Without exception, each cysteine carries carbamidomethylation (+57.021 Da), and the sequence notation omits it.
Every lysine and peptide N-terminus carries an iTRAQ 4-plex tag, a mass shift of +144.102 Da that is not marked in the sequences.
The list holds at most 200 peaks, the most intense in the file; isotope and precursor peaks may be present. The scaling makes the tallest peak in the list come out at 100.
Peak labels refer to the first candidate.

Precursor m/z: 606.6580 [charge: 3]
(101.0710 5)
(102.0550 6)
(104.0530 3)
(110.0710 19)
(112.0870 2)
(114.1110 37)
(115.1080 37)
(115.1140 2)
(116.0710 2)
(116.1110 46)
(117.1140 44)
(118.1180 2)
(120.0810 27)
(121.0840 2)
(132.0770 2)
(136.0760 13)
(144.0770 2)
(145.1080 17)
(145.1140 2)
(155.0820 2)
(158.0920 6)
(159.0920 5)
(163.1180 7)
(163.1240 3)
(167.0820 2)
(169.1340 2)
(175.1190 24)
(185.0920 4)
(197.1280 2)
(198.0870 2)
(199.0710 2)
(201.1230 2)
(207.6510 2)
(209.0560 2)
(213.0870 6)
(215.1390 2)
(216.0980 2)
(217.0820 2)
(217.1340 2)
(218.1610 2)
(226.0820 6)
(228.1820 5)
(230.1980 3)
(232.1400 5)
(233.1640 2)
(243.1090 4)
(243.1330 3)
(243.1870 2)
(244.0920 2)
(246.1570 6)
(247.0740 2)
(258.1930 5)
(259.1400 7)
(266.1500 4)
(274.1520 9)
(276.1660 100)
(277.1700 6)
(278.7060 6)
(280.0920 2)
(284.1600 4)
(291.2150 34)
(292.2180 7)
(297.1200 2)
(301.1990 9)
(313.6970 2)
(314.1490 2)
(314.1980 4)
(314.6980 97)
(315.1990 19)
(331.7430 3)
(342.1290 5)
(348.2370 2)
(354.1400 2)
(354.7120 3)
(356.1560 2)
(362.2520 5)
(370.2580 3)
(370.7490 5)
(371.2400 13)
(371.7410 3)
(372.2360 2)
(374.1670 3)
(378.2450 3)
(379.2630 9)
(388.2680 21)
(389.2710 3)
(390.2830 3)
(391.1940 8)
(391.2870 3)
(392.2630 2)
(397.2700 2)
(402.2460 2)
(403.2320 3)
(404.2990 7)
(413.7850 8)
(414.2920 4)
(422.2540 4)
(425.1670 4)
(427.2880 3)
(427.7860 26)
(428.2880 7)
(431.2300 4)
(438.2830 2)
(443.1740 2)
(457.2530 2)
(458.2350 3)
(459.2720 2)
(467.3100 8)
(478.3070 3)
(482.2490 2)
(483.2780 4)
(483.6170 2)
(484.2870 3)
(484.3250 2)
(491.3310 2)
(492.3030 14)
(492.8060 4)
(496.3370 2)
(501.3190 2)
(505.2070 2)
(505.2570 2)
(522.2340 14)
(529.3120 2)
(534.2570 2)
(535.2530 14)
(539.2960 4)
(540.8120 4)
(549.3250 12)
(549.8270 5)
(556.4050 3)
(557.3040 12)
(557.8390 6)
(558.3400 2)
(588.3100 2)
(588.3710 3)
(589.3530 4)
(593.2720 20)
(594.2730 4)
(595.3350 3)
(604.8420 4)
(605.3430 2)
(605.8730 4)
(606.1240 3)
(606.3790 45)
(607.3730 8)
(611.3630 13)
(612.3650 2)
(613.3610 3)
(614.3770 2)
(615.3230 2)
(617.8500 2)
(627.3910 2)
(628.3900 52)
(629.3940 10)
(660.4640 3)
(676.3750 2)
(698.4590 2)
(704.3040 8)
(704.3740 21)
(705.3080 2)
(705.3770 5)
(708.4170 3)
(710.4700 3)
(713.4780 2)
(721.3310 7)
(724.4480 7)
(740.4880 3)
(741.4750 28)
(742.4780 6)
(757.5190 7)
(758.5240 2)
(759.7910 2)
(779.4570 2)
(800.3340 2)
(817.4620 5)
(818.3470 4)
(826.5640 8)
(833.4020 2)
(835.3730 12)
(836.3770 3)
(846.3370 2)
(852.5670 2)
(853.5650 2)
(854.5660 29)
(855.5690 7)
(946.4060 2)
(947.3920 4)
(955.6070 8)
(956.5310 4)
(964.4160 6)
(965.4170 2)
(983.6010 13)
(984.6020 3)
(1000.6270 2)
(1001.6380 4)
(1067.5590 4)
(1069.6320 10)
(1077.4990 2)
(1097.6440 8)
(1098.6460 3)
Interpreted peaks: y2 276.1660; b4^2+ 314.6980; b4 628.3900; reporter 116.1110; reporter 117.1140; reporter 115.1080; reporter 114.1110; b6 854.5660; b5 741.4750; b6^2+ 427.7860; y1 175.1190; y5 593.2720; b4^2+ isotope 315.1990; tag ion 145.1080; b7^2+ 492.3030; y4 522.2340; b4-NH3 611.3630; b7 983.6010; b5^2+ 371.2400; y7 835.3730; b8^2+ 549.3250; b4 isotope 629.3940; b8 1097.6440; a6 826.5640; y3 391.1940; a7 955.6070; y6-NH3 704.3040; b6^2+ isotope 428.2880; b6 isotope 855.5690; y6 721.3310; y2-NH3 259.1400; b5-NH3 724.4480; y1-NH3 158.0920; y8 964.4160; EN-H2O internal 226.0820; imm. E 102.0550; b5 isotope 742.4780; y2 isotope 277.1700; imm. Q 101.0710; b1 258.1930; b8^2+ isotope 549.8270; b7^2+ isotope 492.8060; b8-NH3^2+ 540.8120; b9-NH3^2+ 604.8420; NQ internal 243.1090; y8-NH3 947.3920; y7-NH3 818.3470; y5 isotope 594.2730; b2 414.2920; y7 isotope 836.3770; b8 isotope 1098.6460; imm. M 104.0530; b7 isotope 984.6020; RVDI internal 484.2870; y3-NH3 374.1670; LE internal 243.1330; b5^2+ isotope 371.7410; a1 230.1980; b9^2+ 613.3610; DT internal 217.0820; y8-H2O 946.4060; b4-NH3 isotope 612.3650; LE-CO internal 215.1390; reporter 115.1140; b2-NH3 397.2700; a5 713.4780; b3-NH3 496.3370; EN internal 244.0920; y9 1077.4990; y4-NH3 505.2070; EN-CO internal 216.0980; y8 isotope 965.4170; b9-NH3^2+ isotope 605.3430; b2^2+ 207.6510; DT-H2O internal 199.0710; y6-NH3 isotope 705.3080; imm. R-NH3 112.0870; MD internal 247.0740; reporter isotope 118.1180
Suggested sequence: IRVDILENQAMDTR - confident
Modified residues: only the fixed ones | Elemental formula: C73[13C]3H132N23[15N]O25S | Monoisotopic mass: 1816.9587 Da | Precursor error: -3.6 ppm | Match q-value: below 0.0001 | From protein: Glutathione S-transferase Mu 2 (Gstm2, P15626) | Species: Mus musculus

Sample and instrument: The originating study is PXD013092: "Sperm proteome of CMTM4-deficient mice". Organism: Mus musculus. Experimental condition: material: sperm; itraq mix: Cmtm4 knockout and wild type. Proteolysis: trypsin. Which instrument? Q Exactive.